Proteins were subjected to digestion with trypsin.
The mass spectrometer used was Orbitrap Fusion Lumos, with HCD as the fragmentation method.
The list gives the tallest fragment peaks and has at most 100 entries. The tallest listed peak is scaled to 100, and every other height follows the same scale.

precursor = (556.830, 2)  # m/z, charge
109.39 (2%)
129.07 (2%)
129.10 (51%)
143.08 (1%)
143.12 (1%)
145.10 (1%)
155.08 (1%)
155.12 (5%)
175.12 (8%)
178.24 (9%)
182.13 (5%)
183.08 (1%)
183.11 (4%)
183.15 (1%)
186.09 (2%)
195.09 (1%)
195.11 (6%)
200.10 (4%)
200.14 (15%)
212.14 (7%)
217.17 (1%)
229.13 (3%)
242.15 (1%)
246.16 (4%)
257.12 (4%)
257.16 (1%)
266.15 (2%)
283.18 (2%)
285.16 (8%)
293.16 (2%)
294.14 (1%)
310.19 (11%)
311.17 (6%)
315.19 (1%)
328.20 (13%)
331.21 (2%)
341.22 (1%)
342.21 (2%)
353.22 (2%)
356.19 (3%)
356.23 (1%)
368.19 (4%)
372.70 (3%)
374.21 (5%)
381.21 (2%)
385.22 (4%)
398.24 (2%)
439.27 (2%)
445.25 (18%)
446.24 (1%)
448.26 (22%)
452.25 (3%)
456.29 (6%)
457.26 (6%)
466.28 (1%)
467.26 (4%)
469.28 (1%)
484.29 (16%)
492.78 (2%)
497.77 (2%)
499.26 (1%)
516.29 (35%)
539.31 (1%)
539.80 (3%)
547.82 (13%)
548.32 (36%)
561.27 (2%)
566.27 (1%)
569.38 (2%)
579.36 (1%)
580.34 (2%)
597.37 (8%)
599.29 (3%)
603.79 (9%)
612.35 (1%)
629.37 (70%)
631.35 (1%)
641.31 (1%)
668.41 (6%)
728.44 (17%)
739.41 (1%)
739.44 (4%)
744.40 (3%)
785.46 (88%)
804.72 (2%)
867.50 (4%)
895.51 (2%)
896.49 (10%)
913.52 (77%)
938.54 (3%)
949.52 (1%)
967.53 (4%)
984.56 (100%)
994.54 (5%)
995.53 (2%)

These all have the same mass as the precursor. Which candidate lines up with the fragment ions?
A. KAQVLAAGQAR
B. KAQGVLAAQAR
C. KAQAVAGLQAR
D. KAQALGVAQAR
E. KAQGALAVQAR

Pick B, KAQGVLAAQAR.

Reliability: high
Fragment annotation:
mz,ion
143.08,internal-AA
175.12,y1
182.13,b2-H2O
183.11,b2-NH3
186.09,internal-QG
200.10,internal-AQ
200.14,b2
229.13,y2-NH3
246.16,y2
257.12,internal-AQG
285.16,internal-QGV
310.19,b3-H2O
311.17,b3-NH3
315.19,y6^2+
328.20,b3
341.22,internal-GVLA
356.19,internal-AQGV
368.19,b4-NH3
374.21,y3
385.22,b4
398.24,internal-QGVL
445.25,y4
456.29,a5
457.26,y9^2+
466.28,b5-H2O
467.26,b5-NH3
484.29,b5
492.78,y10^2+
499.26,y5-NH3
516.29,y5
547.82,parent-H2O^2+
548.32,parent-NH3^2+
569.38,a6
579.36,b6-H2O
580.34,b6-NH3
597.37,b6
612.35,y6-NH3
629.37,y6
668.41,b7
728.44,y7
739.44,b8
785.46,y8
867.50,b9
896.49,y9-NH3
913.52,y9
938.54,b10
967.53,y10-NH3
984.56,y10